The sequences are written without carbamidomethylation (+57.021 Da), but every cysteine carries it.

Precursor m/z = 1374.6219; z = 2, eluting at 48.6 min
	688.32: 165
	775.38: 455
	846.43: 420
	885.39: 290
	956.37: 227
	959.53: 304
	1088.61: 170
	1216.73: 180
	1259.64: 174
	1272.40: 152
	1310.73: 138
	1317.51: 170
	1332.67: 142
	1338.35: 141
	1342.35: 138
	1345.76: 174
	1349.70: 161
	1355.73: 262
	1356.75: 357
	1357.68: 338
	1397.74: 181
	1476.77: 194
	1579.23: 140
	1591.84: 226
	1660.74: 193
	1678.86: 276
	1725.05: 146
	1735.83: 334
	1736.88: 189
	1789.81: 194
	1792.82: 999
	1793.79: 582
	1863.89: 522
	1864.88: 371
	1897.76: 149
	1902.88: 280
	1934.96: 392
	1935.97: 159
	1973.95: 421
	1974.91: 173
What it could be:
* AAEAAEAEAAAGGSDMEQELASGSAVAQR [99%]
Share of listed intensity explained: 74%
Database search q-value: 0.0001
Protein match: Vacuolar protein sorting-associated protein 54 (CHLRE_02g087551v5, A0A2K3E109)
Residues: 1944-1972
Order not fixed by the main ion series: A1-A9, G23-R29
Peak identities:
688.32,y7
775.38,y8
846.43,y9
885.39,b10
956.37,b11
959.53,y10
1088.61,y11
1216.73,y12
1345.76,y13
1476.77,y14
1591.84,y15
1660.74,b18
1678.86,y16
1735.83,y17
1736.88,y17 isotope
1789.81,b19
1792.82,y18
1793.79,y18 isotope
1863.89,y19
1864.88,y19 isotope
1902.88,b20
1934.96,y20
1935.97,y20 isotope
1973.95,b21
1974.91,b21 isotope

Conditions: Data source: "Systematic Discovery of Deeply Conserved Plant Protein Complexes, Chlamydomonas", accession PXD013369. The sample was taken from Chlamydomonas reinhardtii. Sample conditions: run type: fraction series; material: whole cells; fraction: 50. Digested with trypsin. MS/MS fragmentation: CID. Fragment masses are of low resolution, good to about 0.5 m/z.